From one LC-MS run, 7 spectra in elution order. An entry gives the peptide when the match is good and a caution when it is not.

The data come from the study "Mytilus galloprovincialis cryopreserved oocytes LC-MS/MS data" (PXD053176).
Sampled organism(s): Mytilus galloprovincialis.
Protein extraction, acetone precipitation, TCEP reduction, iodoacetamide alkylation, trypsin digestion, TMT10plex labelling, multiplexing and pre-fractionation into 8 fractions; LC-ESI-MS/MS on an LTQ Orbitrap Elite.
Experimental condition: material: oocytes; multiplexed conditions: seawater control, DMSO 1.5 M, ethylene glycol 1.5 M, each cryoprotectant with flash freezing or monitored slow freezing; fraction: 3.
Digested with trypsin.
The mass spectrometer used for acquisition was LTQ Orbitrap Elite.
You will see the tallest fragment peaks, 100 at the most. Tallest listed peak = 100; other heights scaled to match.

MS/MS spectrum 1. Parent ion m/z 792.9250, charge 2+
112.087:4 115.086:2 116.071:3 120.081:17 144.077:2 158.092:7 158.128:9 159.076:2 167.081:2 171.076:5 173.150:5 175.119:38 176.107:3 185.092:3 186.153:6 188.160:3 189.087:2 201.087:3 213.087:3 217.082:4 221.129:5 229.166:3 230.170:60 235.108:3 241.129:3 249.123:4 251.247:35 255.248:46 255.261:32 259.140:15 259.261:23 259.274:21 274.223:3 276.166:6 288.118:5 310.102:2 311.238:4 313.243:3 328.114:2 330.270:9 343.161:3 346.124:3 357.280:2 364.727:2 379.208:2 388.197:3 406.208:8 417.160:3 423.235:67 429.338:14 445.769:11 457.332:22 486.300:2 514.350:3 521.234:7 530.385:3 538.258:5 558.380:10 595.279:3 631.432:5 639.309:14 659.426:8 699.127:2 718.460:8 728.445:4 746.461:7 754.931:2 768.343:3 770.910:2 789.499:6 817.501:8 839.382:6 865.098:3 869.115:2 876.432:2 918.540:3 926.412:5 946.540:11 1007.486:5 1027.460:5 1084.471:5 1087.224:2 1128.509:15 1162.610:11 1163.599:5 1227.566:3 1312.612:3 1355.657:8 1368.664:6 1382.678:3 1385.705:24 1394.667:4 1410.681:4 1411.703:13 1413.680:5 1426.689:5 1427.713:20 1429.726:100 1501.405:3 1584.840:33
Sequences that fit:
1) [TMT6plex]-KVTTSAETDFTR: 70%
2) K[TMT6plex]VTTSAETDFTR: 30%
Organism: Mytilus galloprovincialis
Peak identities for the leading candidate: y3 at 423.235, cleaved tag at 230.170, y1 at 175.119, precursor at 1584.840, b2 at 457.332, immonium F at 120.081, y10 at 1128.509, y2-NH3 at 259.140, y5 at 639.309, a2 at 429.338, b9 at 1162.610, b7 at 946.540, b3 at 558.380, a1 at 330.270, y3-NH3 at 406.208, b4 at 659.426, a5 at 718.460, b6 at 817.501, y4-NH3 at 521.234, b5 at 746.461, y1-NH3 at 158.092, a6 at 789.499, y2 at 276.166, y7 at 839.382, y8 at 926.412, y9 at 1027.460, y4 at 538.258, a4 at 631.432, internal SAE at 288.118, b5-H2O at 728.445, immonium R-NH3 at 112.087, y11 at 1227.566, a3 at 530.385, internal ETD at 346.124, y6 at 768.343, internal AETD at 417.160, a7 at 918.540, internal ETD-H2O at 328.114

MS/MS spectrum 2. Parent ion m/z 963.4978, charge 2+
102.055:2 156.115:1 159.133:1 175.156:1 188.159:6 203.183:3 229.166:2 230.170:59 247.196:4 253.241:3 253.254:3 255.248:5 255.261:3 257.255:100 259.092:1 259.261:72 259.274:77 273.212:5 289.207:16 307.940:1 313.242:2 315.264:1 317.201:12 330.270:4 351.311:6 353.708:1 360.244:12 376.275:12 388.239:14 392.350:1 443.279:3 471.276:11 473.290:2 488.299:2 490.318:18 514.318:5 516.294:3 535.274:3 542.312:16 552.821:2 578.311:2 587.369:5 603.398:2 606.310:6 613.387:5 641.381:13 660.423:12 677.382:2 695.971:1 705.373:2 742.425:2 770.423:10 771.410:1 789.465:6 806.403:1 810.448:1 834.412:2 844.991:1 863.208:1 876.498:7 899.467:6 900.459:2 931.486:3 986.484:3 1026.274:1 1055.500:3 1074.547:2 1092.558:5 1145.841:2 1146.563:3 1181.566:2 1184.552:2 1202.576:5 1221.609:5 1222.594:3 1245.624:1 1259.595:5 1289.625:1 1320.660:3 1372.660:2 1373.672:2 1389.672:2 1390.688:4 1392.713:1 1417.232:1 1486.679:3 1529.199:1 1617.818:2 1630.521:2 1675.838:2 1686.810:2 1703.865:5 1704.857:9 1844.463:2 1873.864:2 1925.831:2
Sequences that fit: unidentified

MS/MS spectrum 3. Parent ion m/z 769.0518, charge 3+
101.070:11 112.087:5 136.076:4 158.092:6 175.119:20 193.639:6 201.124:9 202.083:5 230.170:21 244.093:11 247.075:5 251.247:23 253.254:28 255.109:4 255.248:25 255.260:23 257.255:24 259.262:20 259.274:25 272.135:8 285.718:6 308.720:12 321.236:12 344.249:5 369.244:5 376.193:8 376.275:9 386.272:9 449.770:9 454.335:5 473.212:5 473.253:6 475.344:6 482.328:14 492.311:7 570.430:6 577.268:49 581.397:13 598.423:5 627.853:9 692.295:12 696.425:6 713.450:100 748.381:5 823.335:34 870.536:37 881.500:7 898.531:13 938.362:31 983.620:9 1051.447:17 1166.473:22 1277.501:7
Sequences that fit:
1) [TMT6plex]-RIVN[Deamidated]GQLQDIDMN[Deamidated]SNSNR: 98%
Mass error: +0.2 ppm | Intensity explained: 65% | Organism: Mytilus galloprovincialis
Peak identities: b4 at 713.450, y5 at 577.268, a6 at 870.536, y7 at 823.335, y8 at 938.362, y10 at 1166.473, cleaved tag at 230.170, y1 at 175.119, y9 at 1051.447, b2-NH3 at 482.328, b3-NH3 at 581.397, b6 at 898.531, y6 at 692.295, immonium Q at 101.070, internal QD at 244.093, b9++ at 627.853, b6++ at 449.770, b1 at 386.272, y2-NH3 at 272.135, y3 at 376.193, b6-NH3 at 881.500, y11-NH3 at 1277.501, b1++ at 193.639, a3 at 570.430, y1-NH3 at 158.092, b4-NH3 at 696.425, b3 at 598.423, internal DM at 247.075, y4-NH3 at 473.212, internal SN at 202.083, immonium R-NH3 at 112.087

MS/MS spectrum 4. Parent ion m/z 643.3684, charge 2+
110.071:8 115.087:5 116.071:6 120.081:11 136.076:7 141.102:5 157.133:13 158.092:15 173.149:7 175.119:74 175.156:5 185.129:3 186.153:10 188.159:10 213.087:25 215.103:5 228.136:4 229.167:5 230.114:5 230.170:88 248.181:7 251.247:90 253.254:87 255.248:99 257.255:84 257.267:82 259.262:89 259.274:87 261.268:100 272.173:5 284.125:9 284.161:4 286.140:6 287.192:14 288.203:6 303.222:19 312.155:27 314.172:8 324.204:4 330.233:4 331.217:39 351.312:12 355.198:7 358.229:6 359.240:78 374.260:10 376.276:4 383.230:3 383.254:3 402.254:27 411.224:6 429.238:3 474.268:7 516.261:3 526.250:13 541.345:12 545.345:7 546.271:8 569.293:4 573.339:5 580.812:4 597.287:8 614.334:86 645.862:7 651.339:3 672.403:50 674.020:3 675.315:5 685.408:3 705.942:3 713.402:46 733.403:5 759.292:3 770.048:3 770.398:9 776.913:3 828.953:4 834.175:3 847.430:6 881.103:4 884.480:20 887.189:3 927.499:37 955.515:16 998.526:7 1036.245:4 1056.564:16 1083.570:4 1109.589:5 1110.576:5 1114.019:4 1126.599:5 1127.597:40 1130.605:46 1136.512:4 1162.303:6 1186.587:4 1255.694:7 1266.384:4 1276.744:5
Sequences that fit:
1) [TMT6plex]-TAPDVVN[Deamidated]AIR: 99%
Mass error: -1.4 ppm | Intensity explained: 38% | Organism: Mytilus galloprovincialis
Peak identities: cleaved tag at 230.170, b4 at 614.334, y3 at 359.240, y1 at 175.119, y6 at 672.403, b5 at 713.402, b1 at 331.217, b7 at 927.499, b2 at 402.254, internal PDV at 312.155, y8 at 884.480, a1 at 303.222, y9 at 955.515, y1-NH3 at 158.092, internal PDVVN[Deamidated] at 526.250, a2 at 374.260, internal APD at 284.125, y7-NH3 at 770.398, internal DVV at 314.172, internal PDVVN[Deamidated]A at 597.287, b8 at 998.526, y4 at 474.268, y2 at 288.203, internal VN[Deamidated]A at 286.140, internal PDVV at 411.224, y5 at 573.339, a5 at 685.408

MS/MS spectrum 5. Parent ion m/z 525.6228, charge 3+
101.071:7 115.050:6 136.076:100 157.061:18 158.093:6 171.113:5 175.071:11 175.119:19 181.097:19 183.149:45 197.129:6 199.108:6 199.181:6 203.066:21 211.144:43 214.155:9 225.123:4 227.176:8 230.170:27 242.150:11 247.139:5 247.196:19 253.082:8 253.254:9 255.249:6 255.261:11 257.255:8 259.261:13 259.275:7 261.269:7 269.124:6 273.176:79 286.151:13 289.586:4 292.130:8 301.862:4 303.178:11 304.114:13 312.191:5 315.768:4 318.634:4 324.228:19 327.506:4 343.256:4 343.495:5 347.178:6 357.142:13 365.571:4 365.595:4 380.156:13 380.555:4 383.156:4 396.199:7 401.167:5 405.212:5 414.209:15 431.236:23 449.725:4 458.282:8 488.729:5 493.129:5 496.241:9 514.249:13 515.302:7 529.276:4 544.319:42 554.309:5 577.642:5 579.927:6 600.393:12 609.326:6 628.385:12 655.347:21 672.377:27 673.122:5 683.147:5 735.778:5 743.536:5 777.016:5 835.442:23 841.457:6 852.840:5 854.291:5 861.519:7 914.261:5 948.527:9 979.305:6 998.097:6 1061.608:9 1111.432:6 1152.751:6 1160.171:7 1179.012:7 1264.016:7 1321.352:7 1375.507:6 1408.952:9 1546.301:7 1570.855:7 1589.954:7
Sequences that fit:
1) SDTPILLYQLQQR: 99%
Mass error: +0.1 ppm | Intensity explained: 39% | Organism: Mytilus galloprovincialis
Peak identities: immonium Y at 136.076, y4 at 544.319, y5 at 672.377, y3 at 431.236, y6 at 835.442, y5-NH3 at 655.347, b2 at 203.066, internal PIL at 324.228, y1 at 175.119, y3-NH3 at 414.209, b5 at 514.249, y2-NH3 at 286.151, b3 at 304.114, a2 at 175.071, y2 at 303.178, y8 at 1061.608, y7 at 948.527, b5-H2O at 496.241, immonium Q at 101.071, y1-NH3 at 158.093, b6-H2O at 609.326, internal TPI at 312.191, b4 at 401.167, internal LYQ at 405.212, b4-H2O at 383.156

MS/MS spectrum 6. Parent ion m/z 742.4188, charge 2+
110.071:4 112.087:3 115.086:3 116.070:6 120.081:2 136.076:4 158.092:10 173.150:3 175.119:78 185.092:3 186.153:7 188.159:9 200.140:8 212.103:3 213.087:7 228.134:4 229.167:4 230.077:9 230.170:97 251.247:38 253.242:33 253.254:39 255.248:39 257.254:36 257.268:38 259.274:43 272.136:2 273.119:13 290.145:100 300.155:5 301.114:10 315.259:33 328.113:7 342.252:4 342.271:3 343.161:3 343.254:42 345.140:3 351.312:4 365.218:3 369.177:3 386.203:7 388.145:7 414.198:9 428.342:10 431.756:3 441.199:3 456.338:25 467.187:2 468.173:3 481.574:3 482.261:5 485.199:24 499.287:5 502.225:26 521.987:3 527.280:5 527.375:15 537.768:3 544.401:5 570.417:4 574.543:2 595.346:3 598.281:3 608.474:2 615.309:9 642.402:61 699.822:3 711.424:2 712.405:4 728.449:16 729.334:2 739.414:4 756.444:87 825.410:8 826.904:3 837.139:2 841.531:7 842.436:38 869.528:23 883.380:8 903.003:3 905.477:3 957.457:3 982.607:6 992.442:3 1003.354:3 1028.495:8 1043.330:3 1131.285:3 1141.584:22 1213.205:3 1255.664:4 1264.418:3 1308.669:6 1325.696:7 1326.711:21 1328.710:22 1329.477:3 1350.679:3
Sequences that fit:
1) [TMT6plex]-LLADNILPDDR: 99%
Mass error: -1.0 ppm | Intensity explained: 63% | Organism: Mytilus galloprovincialis
Peak identities: y2 at 290.145, cleaved tag at 230.170, b5 at 756.444, y1 at 175.119, b4 at 642.402, b1 at 343.254, y7 at 842.436, a1 at 315.259, y4 at 502.225, b2 at 456.338, y4-NH3 at 485.199, b6 at 869.528, y10 at 1141.584, a5 at 728.449, b3 at 527.375, y2-NH3 at 273.119, internal ADN at 301.114, y1-NH3 at 158.092, a2 at 428.342, internal LADN at 414.198, y5 at 615.309, internal DN at 230.077, y7-NH3 at 825.410, internal NI-CO at 200.140, y9 at 1028.495, a6 at 841.531, y3-NH3 at 388.145, internal PD at 213.087, internal PDD at 328.113, b7 at 982.607, internal LAD at 300.155, internal NI at 228.134, b5-NH3 at 739.414, internal DNI at 343.161, immonium R-NH3 at 112.087, y8 at 957.457, internal PD-CO at 185.092, internal LPDD at 441.199, y5-NH3 at 598.281, y2-H2O at 272.136

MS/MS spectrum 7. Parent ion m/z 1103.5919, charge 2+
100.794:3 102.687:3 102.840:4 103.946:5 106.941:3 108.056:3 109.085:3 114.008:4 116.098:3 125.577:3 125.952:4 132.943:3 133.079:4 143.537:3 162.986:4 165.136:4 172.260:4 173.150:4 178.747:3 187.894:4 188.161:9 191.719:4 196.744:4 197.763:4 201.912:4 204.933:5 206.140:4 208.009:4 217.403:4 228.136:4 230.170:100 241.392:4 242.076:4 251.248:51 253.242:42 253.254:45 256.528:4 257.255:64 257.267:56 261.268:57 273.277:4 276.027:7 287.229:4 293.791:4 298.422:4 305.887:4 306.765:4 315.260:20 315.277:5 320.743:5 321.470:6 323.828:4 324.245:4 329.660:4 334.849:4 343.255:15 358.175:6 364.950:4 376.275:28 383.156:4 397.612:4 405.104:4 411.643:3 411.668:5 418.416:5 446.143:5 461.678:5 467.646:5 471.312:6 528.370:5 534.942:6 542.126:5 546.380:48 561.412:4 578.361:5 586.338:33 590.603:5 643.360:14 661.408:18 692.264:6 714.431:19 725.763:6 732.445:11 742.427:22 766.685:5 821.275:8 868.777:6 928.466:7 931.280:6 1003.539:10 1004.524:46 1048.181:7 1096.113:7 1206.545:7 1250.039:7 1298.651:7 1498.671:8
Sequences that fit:
1) [TMT6plex]-IQDGVFDINNEAN[Deamidated]GIK[TMT6plex]: 90%
Mass error: +0.4 ppm | Intensity explained: 36% | Organism: Mytilus galloprovincialis
Peak identities: cleaved tag at 230.170, y3 at 546.380, b7 at 1004.524, b3 at 586.338, y1 at 376.275, b5 at 742.427, a1 at 315.260, a5 at 714.431, y4 at 661.408, b1 at 343.255, b4 at 643.360, y5 at 732.445, b2 at 471.312, y3-H2O at 528.370